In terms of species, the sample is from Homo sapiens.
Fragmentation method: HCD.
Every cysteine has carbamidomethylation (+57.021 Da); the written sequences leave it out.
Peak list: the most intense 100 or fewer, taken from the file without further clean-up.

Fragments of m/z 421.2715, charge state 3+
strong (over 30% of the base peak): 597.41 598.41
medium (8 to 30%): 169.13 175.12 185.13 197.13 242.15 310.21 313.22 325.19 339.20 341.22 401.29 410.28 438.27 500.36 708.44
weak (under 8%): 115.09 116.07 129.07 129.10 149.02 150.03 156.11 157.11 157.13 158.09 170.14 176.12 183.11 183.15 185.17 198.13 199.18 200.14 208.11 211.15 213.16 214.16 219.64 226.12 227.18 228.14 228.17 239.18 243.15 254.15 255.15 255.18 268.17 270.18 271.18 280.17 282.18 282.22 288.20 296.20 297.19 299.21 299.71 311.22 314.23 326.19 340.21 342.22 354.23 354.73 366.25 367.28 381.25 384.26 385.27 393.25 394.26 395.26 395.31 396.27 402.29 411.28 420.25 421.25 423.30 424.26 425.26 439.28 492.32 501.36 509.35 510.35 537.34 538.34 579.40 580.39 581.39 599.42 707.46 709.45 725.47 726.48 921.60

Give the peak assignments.
175.12 is y1 +R; 288.20 is y2 +I; 401.29 is y3 +L; 500.36 is y4 +V; 597.41 is y5 +P; 299.21 is y5^2+; 725.47 is y6 +Q; 921.60 is y8 +PV; 185.13 is b2 +IA; 242.15 is b3 +G; 341.22 is b4 +V; 438.27 is b5 +P; 537.34 is b6 +V; 157.11 is y1-H2O; 158.09 is y1-NH3; 271.18 is y2-NH3; 384.26 is y3-NH3; 580.39 is y5-NH3; 708.44 is y6-NH3; 157.13 is a2; 214.16 is a3; 313.22 is a4; 410.28 is a5; 509.35 is a6; 129.07 is internal AG; 169.13 is internal VP-CO; 185.17 is internal VL-CO; 197.13 is internal VP; 199.18 is internal LI-CO; 200.14 is internal VQ-CO; 213.16 is internal VL; 226.12 is internal QP; 227.18 is internal LI; 228.14 is internal VQ; 254.15 is internal GVP; 296.20 is internal VPV; 310.21 is internal PVL; 325.19 is internal PVQ; 423.30 is internal PVLI; 424.26 is internal VPVQ; 170.14 is internal VP-CO isotope; 176.12 is y1 isotope; 198.13 is internal VP isotope; 243.15 is b3 isotope; 299.71 is y5^2+ isotope; 311.22 is internal PVL isotope; 314.23 is a4 isotope; 326.19 is internal PVQ isotope; 342.22 is b4 isotope; 385.27 is y3-NH3 isotope; 402.29 is y3 isotope; 411.28 is a5 isotope; 425.26 is internal VPVQ isotope; 439.28 is b5 isotope; 501.36 is y4 isotope; 510.35 is a6 isotope; 538.34 is b6 isotope; 581.39 is y5-NH3 isotope; 598.41 is y5 isotope; 599.42 is y5 2nd isotope; 709.45 is y6-NH3 isotope; 726.48 is y6 isotope

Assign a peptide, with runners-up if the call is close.
IAGVPVQPVLIR
P(correct): 0.99
Runners-up: none found

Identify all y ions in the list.
y1, y2, y3, y4, y5, y6 and y8.

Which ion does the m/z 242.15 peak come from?
m/z 242.15 is b3: the first 3 residues (IAG), charge 1+.